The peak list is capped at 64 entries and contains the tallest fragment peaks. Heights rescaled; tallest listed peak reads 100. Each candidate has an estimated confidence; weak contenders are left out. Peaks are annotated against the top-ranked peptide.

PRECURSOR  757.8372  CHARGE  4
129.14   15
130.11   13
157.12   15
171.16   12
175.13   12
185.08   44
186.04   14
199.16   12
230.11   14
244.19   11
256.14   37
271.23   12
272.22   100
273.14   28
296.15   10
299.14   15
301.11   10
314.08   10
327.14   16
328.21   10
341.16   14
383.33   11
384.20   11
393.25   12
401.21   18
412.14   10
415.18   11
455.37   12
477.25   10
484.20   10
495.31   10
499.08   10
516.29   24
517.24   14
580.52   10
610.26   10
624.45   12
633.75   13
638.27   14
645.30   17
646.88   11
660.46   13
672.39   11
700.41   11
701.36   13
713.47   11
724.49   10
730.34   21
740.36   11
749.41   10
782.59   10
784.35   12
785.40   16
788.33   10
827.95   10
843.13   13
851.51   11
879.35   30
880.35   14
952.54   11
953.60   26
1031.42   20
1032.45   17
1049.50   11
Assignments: 175.13: y1, 272.22: y2, 401.21: y3, 516.29: y4, 645.30: y5, 879.35: y7, 788.33: y14^2+, 185.08: b2, 256.14: b3, 327.14: b4, 384.20: y3-NH3, 1049.50: y9-H3PO4, 157.12: a2 or y1-H2O, 880.35: y7 isotope
Candidates, best first: {"LAAAQGQTSQGPTQDGGALETS[+79.9663]PHEDEPR": 0.65, "LAAAQGQTSQGPTQDGGALET[+79.9663]SPHEDEPR": 0.25}
The peaks do not settle the modification site.
From protein: Elongation factor-like GTPase 1 (Efl1, Q8C0D5); Location: 453-481; Precursor neutral mass: 3027.320 Da

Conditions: The sample derives from Mus musculus. For these measurements the instrument was Orbitrap Fusion Lumos. Low-resolution MS/MS; allow 0.5 m/z on fragment masses.